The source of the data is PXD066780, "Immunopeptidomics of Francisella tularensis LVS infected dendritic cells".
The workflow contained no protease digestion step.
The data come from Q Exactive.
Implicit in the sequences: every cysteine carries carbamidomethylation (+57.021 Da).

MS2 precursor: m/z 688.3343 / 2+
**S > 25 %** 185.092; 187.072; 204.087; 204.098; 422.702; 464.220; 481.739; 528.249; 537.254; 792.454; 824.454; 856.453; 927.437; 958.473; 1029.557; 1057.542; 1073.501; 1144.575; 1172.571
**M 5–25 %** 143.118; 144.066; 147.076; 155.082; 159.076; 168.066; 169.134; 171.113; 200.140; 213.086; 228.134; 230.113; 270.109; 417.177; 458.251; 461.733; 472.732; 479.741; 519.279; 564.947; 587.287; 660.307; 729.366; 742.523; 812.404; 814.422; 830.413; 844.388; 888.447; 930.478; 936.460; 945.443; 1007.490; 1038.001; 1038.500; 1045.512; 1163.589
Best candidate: DPGFRSPSTQVAN 99%
Mods: none
Error: +0.9 ppm
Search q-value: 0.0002
Organism: Mus musculus
Order taken from the database: D1-P2, R5-S6, P7-S8, A12-N13
Peak annotations: {"int(VA-CO)": 143.118, "int(PG)": 155.082, "int(VA)": 171.113, "a2": 185.092, "y2-NH3": 187.072, "int(QV-CO)": 200.140, "y2": 204.098, "b2": 213.086, "int(QV)": 228.134, "int(TQ)": 230.113, "b3": 270.109, "b4": 417.177, "b8++": 422.702, "int(PGFR)": 458.251, "b9-H2O++": 464.220, "b10-H2O++": 528.249, "b10++": 537.254, "b6": 660.307, "b8": 844.388, "b9-H2O": 927.437, "b9": 945.443, "a10": 1045.512, "b10": 1073.501, "a11": 1144.575, "y11": 1163.589, "b11": 1172.571}